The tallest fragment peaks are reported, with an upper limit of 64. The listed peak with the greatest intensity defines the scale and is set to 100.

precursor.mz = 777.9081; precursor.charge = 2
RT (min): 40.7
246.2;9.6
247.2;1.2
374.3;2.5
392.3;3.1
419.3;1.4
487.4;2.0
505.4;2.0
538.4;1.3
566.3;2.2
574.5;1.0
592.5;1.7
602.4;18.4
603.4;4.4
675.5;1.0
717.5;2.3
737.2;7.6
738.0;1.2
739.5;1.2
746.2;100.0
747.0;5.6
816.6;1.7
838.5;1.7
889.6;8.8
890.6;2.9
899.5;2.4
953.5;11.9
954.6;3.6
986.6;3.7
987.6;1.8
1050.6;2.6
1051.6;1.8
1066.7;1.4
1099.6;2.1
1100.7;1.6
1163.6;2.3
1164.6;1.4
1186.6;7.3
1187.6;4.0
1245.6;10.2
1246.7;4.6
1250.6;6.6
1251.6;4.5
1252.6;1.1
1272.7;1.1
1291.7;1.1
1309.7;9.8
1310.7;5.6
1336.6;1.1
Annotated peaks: y2 +AR (246.2), y5 +LQD (602.4), y6 +D (717.5), y9 +SM[+15.9949]V (1050.6), y10 +L (1163.6), b1 +[+304.2054]-S (392.3), b2 +L (505.4), b4 +SM[+15.9949] (739.5), b5 +V (838.5), b6 +D (953.5), b9 +LQD (1309.7), b2-H2O (487.4), b9-H2O (1291.7), y5 isotope (603.4), b6 isotope (954.6), y9 isotope (1051.6), y10 isotope (1164.6), b9 isotope (1310.7)
Candidate: [+304.2054]-SLSM[+15.9949]VDLQDAR (very strong, 99%)
Mods: an iTRAQ 8-plex tag on the N-terminus and oxidation on M4 | Calculated monoisotopic mass: 1553.8026 Da | Explained intensity: 30% | Bonds covered: 6 of 10 | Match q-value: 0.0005 | Order not fixed by the main ion series: S3-M4, L7-D9, A10-R11

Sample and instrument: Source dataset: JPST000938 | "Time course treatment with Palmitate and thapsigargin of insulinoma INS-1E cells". Species of origin: Rattus rattus. Experimental condition: material: INS-1E insulinoma cells; strain: INS-1E. Protease: trypsin. Acquired on LTQ Orbitrap Velos with CID. Fragment tolerance: 0.5 m/z.